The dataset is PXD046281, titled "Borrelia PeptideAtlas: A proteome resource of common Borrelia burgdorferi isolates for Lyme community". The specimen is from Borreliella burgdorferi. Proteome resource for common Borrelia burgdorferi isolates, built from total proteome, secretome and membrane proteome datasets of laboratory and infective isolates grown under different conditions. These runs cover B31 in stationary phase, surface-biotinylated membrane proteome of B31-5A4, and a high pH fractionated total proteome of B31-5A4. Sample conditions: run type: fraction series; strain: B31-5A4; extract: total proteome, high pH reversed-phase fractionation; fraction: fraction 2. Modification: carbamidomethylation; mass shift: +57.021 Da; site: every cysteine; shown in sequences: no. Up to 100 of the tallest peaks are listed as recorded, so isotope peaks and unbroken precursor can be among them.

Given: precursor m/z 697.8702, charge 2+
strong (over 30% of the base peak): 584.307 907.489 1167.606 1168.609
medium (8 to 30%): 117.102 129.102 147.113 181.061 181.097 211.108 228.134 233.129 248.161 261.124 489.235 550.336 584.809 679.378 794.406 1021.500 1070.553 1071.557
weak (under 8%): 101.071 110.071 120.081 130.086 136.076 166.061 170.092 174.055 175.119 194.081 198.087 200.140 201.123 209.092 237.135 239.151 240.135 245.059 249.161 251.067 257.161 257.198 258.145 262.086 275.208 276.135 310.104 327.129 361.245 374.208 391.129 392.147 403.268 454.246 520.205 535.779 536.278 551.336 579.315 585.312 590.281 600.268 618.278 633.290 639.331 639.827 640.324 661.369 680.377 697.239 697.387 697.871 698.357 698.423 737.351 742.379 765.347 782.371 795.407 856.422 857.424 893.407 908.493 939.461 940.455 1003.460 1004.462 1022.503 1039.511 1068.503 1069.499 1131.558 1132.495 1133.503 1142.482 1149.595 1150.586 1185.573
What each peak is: 147.11 (y1 +K); 1167.61 (y9); 228.13 (b2 +LN); 584.31 (b5 +DQI); 1021.50 (b8 +KKT(ph)); 129.10 (y1-H2O); 130.09 (y1-NH3); 794.41 (y6-NH3); 907.49 (y7-NH3); 454.25 (y7-NH3++); 1149.60 (y9-H2O); 1150.59 (y9-NH3); 211.11 (b2-NH3); 200.14 (a2); 697.87 (precursor++); 257.20 (int. KK); 101.07 (imm(Q)); 585.31 (b5 iso1); 795.41 (y6-NH3 iso1); 908.49 (y7-NH3 iso1); 1022.50 (b8 iso1); 1168.61 (y9 iso1)
Peptide call: LNDQIKKT(ph)NIK
Match confidence: 0.95
Formula: C57H104N17O21P
Calculated monoisotopic mass: 1393.7330 Da
Error: -5.1 ppm
Order not fixed by the main ion series: L1-N2, D3-I5, K6-T8, N9-I10